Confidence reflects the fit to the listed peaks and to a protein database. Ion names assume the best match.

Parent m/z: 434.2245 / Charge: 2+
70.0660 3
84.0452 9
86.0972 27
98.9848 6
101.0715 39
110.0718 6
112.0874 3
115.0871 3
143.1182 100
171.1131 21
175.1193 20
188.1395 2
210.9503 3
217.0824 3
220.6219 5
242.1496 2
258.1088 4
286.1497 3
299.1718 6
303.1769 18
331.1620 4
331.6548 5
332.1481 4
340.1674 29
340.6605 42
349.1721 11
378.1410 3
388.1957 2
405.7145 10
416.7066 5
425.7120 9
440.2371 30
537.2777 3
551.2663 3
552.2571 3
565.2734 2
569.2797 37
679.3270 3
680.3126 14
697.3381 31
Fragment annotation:
immonium E-H2O: 84.05
immonium L/I: 86.10
immonium Q: 101.07
immonium H: 110.07
immonium R-NH3: 112.09
a2+: 143.12
b2+: 171.11
y1+: 175.12
internal-LQ: 242.15
internal-QE: 258.11
y2-NH3+: 286.15
b3+: 299.17
y2+: 303.18
y5-H2O++: 340.17
y5-NH3++: 340.66
y5++: 349.17
y6++: 405.71
precursor-NH3++: 425.71
y3+: 440.24
a5+: 537.28
y4-H2O+: 551.27
y4-NH3+: 552.26
b5+: 565.27
y4+: 569.28
y5-H2O+: 679.33
y5-NH3+: 680.31
y5+: 697.34
Sequence: GLQEHQR 99%
Modified residues: none | Theoretical neutral mass: 866.4359 Da | Share of listed intensity explained: 91% | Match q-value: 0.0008 | Observed mass: 866.434 Da | Order not shown by the fragments: none

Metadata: The biological material was derived from Homo sapiens. Sample conditions: strain: U2OS; material: cells (histone gel bands from total extract). The proteins had been digested by trypsin. Fragmentation by HCD; spectra measured on Q Exactive HF.